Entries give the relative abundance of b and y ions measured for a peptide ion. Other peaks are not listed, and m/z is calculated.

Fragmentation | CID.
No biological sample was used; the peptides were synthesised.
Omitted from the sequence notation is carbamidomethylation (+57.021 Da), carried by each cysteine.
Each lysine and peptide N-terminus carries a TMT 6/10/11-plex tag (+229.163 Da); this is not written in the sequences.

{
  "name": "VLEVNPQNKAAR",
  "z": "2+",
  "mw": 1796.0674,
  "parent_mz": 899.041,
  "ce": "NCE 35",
  "mz_values": [317.193, 329.239, 442.323, 507.306, 564.328, 571.365, 613.862, 670.434, 674.451, 678.383, 734.925, 740.948, 776.467, 784.477, 788.494, 811.985, 881.529, 916.553, 1009.588, 1013.605, 1123.631, 1127.648, 1226.717, 1355.759, 1468.843, 1480.889, 1551.926, 1622.963],
  "intensity_values": [3, 35, 28, 6, 5, 90, 23, 42, 8, 5, 19, 12, 15, 73, 9, 33, 25, 4, 5, 100, 5, 71, 57, 34, 49, 3, 4, 17],
  "ann": ["y3", "b1", "b2", "y7++", "y8++", "b3", "y9++", "b4", "y4", "y10++", "y11++", "b9++", "b10++", "b5", "y5", "b11++", "b6", "y6", "b7", "y7", "b8", "y8", "y9", "y10", "y11", "b9", "b10", "b11"]
}

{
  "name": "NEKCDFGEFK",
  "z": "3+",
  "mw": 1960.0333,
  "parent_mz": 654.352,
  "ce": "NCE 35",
  "mz_values": [344.213, 376.276, 415.760, 473.256, 495.776, 523.344, 553.289, 626.823, 709.408, 719.855, 744.900, 793.390, 809.421, 856.477, 971.504, 1105.571, 1131.534],
  "intensity_values": [3, 5, 2, 6, 4, 13, 100, 10, 10, 19, 7, 3, 6, 49, 2, 4, 2],
  "ann": ["b1", "y1", "b3++", "b2", "b4++", "y2", "b5++", "b6++", "y4", "b8++", "y8++", "b9++", "y9++", "y5", "y6", "b5", "y7"]
}

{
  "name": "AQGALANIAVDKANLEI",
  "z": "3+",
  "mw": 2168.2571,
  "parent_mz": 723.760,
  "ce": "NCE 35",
  "mz_values": [261.145, 374.229, 429.266, 486.287, 488.271, 557.324, 559.309, 565.835, 601.353, 657.895, 670.409, 714.917, 741.446, 805.985, 806.977, 841.504, 842.496, 855.489, 898.525, 916.567, 935.036, 955.067, 968.573, 1019.589, 1031.593, 1039.610, 1130.662, 1201.699],
  "intensity_values": [4, 4, 2, 2, 6, 8, 8, 6, 15, 30, 15, 8, 8, 68, 13, 72, 11, 9, 30, 4, 2, 100, 6, 4, 8, 4, 4, 2],
  "ann": ["y2", "y3", "b2", "b3", "y4", "b4", "y5", "y8++", "y9++", "y10++", "b5", "y11++", "b6", "b12++", "y13++", "b13++", "y14++", "b7", "b14++", "y6", "y16++", "b15++", "b8", "b16++", "y7", "b9", "y8", "y9"]
}

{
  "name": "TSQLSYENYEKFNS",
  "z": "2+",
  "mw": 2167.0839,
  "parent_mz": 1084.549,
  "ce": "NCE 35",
  "mz_values": [331.218, 418.250, 546.308, 659.393, 724.419, 746.425, 853.462, 901.472, 909.488, 975.006, 1016.525, 1032.028, 1038.531, 1130.568, 1152.573, 1259.611, 1315.637, 1422.674, 1444.679, 1509.706, 1622.790, 1750.849, 1837.881],
  "intensity_values": [2, 6, 21, 17, 22, 15, 10, 61, 9, 31, 10, 100, 30, 22, 11, 13, 9, 13, 20, 23, 9, 3, 6],
  "ann": ["b1", "b2", "b3", "b4", "y4", "b5", "y5", "b11++", "b6", "b12++", "y6", "b13++", "b7", "y7", "b8", "y8", "b9", "y9", "b10", "y10", "y11", "y12", "y13"]
}

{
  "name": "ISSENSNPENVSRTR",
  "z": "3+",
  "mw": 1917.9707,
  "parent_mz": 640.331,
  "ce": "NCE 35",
  "mz_values": [260.154, 276.167, 309.688, 343.254, 366.709, 430.286, 431.230, 432.268, 479.757, 517.318, 519.300, 536.778, 580.294, 618.368, 646.361, 701.837, 732.411, 745.353, 760.404, 788.869, 822.413, 847.436, 861.454, 872.937, 958.506, 961.479, 1159.581, 1187.574, 1301.617],
  "intensity_values": [2, 10, 5, 24, 57, 16, 7, 5, 69, 19, 16, 16, 12, 62, 43, 7, 19, 16, 34, 100, 29, 33, 7, 47, 14, 79, 2, 14, 2],
  "ann": ["y4++", "y2", "y5++", "b1", "y6++", "b2", "y7++", "y3", "y8++", "b3", "y4", "y9++", "y10++", "y5", "b4", "y12++", "y6", "y13++", "b5", "y14++", "b13++", "b6", "y7", "b14++", "y8", "b7", "y10", "b9", "b10"]
}

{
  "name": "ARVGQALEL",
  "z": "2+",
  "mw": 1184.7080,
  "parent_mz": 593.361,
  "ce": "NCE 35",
  "mz_values": [371.232, 406.751, 457.308, 463.293, 527.814, 556.377, 613.398, 741.457, 812.494, 885.515, 925.578, 1054.621],
  "intensity_values": [2, 10, 3, 20, 100, 1, 1, 2, 4, 1, 7, 1],
  "ann": ["b5++", "b6++", "b2", "b7++", "b8++", "b3", "b4", "b5", "b6", "y8", "b7", "b8"]
}

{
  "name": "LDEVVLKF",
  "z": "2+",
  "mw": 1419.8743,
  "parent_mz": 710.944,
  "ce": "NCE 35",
  "mz_values": [343.254, 417.786, 458.281, 482.307, 523.344, 539.821, 587.324, 628.405, 636.428, 686.392, 735.497, 785.461, 834.565, 898.545, 963.608, 1078.635, 1255.803],
  "intensity_values": [16, 1, 62, 2, 31, 3, 35, 100, 41, 31, 29, 32, 25, 22, 49, 25, 1],
  "ann": ["b1", "y5++", "b2", "y6++", "y2", "y7++", "b3", "b7++", "y3", "b4", "y4", "b5", "y5", "b6", "y6", "y7", "b7"]
}

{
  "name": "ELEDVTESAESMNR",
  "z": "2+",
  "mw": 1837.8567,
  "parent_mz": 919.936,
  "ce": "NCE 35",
  "mz_values": [359.213, 420.202, 472.297, 507.234, 601.339, 619.770, 636.277, 707.314, 716.366, 794.346, 815.435, 1024.436, 1045.525, 1123.505, 1132.557, 1203.594, 1238.532, 1332.637, 1367.574, 1419.669, 1480.658, 1664.752],
  "intensity_values": [17, 3, 13, 24, 20, 4, 3, 6, 100, 31, 25, 24, 21, 72, 8, 7, 24, 21, 15, 3, 18, 7],
  "ann": ["b1", "y3", "b2", "y4", "b3", "y11++", "y5", "y6", "b4", "y7", "b5", "y9", "b7", "y10", "b8", "b9", "y11", "b10", "y12", "b11", "y13", "b13"]
}

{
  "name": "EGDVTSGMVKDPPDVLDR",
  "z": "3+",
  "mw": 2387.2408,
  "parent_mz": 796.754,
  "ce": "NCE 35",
  "mz_values": [359.213, 502.298, 531.261, 617.325, 731.377, 731.902, 789.416, 811.431, 929.501, 943.982, 1050.058, 1107.572, 1577.825],
  "intensity_values": [1, 7, 9, 3, 2, 4, 100, 49, 3, 9, 1, 7, 1],
  "ann": ["b1", "y4", "b3", "y5", "b5", "b10++", "b11++", "y7", "y15++", "b14++", "b16++", "b17++", "b11"]
}

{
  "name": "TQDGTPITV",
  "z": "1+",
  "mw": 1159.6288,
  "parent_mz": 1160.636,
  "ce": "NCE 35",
  "mz_values": [331.218, 429.271, 459.276, 530.318, 574.303, 631.325, 732.373, 829.425, 830.425, 942.509, 1043.557],
  "intensity_values": [1, 1, 7, 1, 81, 16, 100, 4, 2, 71, 37],
  "ann": ["b1", "y4", "b2", "y5", "b3", "b4", "b5", "b6", "y8", "b7", "b8"]
}